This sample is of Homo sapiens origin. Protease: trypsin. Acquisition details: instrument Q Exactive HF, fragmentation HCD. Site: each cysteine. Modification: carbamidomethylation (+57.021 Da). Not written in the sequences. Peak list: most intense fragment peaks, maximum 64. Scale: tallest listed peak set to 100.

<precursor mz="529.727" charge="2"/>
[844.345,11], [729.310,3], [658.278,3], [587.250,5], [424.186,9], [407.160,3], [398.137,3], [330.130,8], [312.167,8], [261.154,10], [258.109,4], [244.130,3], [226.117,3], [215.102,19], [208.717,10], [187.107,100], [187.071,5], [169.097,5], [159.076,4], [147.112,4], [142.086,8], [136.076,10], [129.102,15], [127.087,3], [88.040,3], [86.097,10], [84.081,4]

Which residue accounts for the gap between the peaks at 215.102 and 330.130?
The residue mass of aspartate (D) is 115.027, which matches the gap of 115.028.

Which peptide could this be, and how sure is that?
DVDSAYM(+15.99)NK
Certainty: confident
Next best: none

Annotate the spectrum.
84.081 [K-NH3 immonium], 88.040 [a1+], 129.102 [y1-H2O+], 136.076 [Y immonium], 147.112 [y1+], 159.076 [internal-SA], 187.107 [a2+], 215.102 [b2+], 244.130 [y2-NH3+], 261.154 [y2+], 330.130 [b3+], 729.310 [y6+], 844.345 [y7+]

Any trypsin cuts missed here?
There are none.

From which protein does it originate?
Keratin, type II cytoskeletal 3 (KRT3, P12035), residues 310 to 318.

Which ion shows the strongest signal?
The peak at m/z 187.107 is a2+: the first 2 residues (DV), charge 1+, minus CO.